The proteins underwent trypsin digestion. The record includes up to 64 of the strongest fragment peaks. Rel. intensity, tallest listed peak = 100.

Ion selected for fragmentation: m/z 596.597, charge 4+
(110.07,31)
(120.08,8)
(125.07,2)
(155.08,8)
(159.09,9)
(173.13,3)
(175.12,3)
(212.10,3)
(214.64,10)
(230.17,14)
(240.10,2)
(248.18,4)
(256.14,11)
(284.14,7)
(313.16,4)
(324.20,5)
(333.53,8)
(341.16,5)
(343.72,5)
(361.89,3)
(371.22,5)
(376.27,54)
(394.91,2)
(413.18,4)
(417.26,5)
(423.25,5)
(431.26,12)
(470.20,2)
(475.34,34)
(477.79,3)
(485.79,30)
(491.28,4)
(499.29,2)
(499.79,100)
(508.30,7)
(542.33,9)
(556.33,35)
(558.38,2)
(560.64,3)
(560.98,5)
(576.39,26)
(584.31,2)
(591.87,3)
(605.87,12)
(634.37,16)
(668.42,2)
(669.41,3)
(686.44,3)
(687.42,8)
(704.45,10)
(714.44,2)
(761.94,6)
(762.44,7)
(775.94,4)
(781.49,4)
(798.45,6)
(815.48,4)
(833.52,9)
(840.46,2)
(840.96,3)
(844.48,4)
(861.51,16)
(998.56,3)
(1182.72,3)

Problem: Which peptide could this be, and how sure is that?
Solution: [TMT6plex]-RTVAGFHLVGPWEQTVK[TMT6plex]
Conf.: 99%

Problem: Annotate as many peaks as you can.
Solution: 110.07 imm(H), 120.08 imm(F), 155.08 int(GP), 159.09 imm(W), 230.17 whole tag, 256.14 int(PW-CO), 284.14 int(PW), 333.53 b7+++, 341.16 int(GPW), 343.72 y4-H2O++, 371.22 b8+++, 376.27 y1, 413.18 int(PWE), 423.25 b10+++, 431.26 b6++, 470.20 int(GPWE), 475.34 y2, 491.28 b7-NH3++, 499.79 b7++, 556.33 b8++, 558.38 y3-H2O, 560.64 b13+++, 560.98 b13+++ 13C, 576.39 y3, 605.87 b9++, 634.37 b10++, 686.44 y4-H2O, 687.42 y4-NH3, 704.45 y4, 714.44 b5, 775.94 b12++, 815.48 y5-H2O, 833.52 a6, 840.46 b13++, 840.96 b13++ 13C, 844.48 b6-NH3, 861.51 b6, 998.56 b7

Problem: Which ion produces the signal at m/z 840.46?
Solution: That's b13++ at m/z 840.46, in other words the first 13 residues (RTVAGFHLVGPWE), charge 2+.

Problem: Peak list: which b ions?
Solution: b5, b6, b7, b8, b9, b10, b12 and b13.

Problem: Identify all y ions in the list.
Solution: y1, y2, y3 and y4.

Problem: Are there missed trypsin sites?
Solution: Missed after R1; count 1.